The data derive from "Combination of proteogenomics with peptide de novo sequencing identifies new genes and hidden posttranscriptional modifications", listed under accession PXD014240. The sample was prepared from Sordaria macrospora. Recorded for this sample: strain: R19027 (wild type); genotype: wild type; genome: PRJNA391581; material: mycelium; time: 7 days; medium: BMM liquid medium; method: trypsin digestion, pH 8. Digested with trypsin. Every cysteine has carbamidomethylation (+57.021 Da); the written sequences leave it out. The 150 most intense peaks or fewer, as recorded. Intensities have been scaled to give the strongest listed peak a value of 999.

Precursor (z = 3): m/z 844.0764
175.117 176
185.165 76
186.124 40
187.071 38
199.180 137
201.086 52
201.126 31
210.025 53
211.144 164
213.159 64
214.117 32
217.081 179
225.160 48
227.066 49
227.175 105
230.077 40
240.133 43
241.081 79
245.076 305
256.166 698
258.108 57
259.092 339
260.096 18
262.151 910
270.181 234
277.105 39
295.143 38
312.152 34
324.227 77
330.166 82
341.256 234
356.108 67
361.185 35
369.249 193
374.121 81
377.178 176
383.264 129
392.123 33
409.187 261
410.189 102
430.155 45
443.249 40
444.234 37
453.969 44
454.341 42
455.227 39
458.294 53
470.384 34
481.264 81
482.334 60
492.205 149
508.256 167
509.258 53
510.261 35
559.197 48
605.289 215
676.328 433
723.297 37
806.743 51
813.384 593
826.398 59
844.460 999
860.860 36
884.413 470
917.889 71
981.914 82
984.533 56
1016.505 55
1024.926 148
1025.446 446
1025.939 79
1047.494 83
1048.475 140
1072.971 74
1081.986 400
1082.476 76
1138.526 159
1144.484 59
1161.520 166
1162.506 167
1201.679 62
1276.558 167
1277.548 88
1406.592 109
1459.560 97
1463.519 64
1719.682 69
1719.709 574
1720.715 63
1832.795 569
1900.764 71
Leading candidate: VGVILSELGEQEDNYAHALDDSR [near certain, 99%]
Formula: C107H168N30O41
Error: +3.6 ppm
Intensity explained: 57%
Bonds covered: 16 of 22
Peak annotations:
175.117	y1+
262.151	y2+
377.178	y3+
492.205	y4+
605.289	y5+
676.328	y6+
813.384	y7+
884.413	y8+
1047.494	y9+
1161.520	y10+
1276.558	y11+
1719.709	y15+
1832.795	y16+
1024.926	y18++
256.166	b3+
369.249	b4+
482.334	b5+
1144.484	y10-NH3+
1072.971	y19-NH3++
341.256	a4+
454.341	a5+
185.165	internal-VI-CO
187.071	internal-GE
199.180	internal-IL-CO
213.159	internal-VI
217.081	internal-SE
227.066	internal-ED-H2O
227.175	internal-IL
230.077	internal-DN
245.076	internal-ED
258.108	internal-EQ
270.181	internal-GVI
330.166	internal-LSE
383.264	internal-GVIL
443.249	internal-ILSE
1720.715	y15+ isotope